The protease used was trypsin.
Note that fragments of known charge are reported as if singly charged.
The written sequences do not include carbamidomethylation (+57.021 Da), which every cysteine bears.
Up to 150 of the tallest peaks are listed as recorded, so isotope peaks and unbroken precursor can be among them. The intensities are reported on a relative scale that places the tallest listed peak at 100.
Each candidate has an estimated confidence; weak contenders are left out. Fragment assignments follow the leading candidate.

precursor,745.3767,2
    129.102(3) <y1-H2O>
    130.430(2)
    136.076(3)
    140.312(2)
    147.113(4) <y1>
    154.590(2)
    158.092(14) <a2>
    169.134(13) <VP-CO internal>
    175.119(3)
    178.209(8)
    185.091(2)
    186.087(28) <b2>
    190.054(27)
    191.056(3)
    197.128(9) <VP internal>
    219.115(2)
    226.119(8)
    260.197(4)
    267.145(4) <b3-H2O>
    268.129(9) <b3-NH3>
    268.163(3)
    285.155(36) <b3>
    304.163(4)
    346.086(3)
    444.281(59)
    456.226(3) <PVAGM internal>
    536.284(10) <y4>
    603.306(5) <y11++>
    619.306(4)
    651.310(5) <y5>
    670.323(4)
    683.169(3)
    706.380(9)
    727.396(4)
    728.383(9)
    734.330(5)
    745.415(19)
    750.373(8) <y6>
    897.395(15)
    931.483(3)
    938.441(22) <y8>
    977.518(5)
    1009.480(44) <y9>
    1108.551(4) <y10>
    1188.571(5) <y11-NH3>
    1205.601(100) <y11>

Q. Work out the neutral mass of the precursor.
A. The expression (m/z − 1.00728) × 2 evaluates to 1488.739 Da.

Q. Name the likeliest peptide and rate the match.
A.
#1 NAVPVAGMVDNFQK (high, 99%)